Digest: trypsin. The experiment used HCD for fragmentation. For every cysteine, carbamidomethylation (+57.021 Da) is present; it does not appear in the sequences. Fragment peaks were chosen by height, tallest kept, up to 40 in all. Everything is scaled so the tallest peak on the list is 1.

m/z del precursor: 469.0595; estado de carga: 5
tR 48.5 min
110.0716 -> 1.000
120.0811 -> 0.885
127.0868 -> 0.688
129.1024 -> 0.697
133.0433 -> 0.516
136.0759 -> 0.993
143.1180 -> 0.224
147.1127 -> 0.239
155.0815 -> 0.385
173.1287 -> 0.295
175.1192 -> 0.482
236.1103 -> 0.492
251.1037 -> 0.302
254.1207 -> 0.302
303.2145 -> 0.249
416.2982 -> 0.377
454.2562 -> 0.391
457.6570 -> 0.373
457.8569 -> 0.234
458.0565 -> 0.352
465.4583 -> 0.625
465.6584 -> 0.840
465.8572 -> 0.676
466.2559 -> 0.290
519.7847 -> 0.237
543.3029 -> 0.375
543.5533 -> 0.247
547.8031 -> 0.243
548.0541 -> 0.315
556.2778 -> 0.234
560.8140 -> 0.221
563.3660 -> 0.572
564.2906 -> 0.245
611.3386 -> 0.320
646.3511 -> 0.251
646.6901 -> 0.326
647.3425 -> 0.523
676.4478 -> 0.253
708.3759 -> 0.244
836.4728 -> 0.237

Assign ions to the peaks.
{"y1": 175.1192, "y2": 303.2145, "y3": 416.2982, "y4": 563.3660, "y5": 676.4478, "y6": 836.4728, "y12^2": 708.3759, "y14^3": 543.3029, "y17^3": 646.3511, "y20^5": 457.6570, "b2": 155.0815, "b11^2": 560.8140, "b12^2": 611.3386, "a2": 127.0868, "parent-H2O^5": 465.4583, "parent-NH3^5": 465.6584, "Imm-H": 110.0716, "Imm-F": 120.0811, "Imm-C(cam)": 133.0433, "y20^5 isotope": 457.8569, "y20^5 2nd isotope": 458.0565, "parent-NH3^5 isotope": 465.8572, "y17^3 isotope": 646.6901}

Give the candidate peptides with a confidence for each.
* GPLHHATVLGHTGQVCLFLKR (confidence 99%)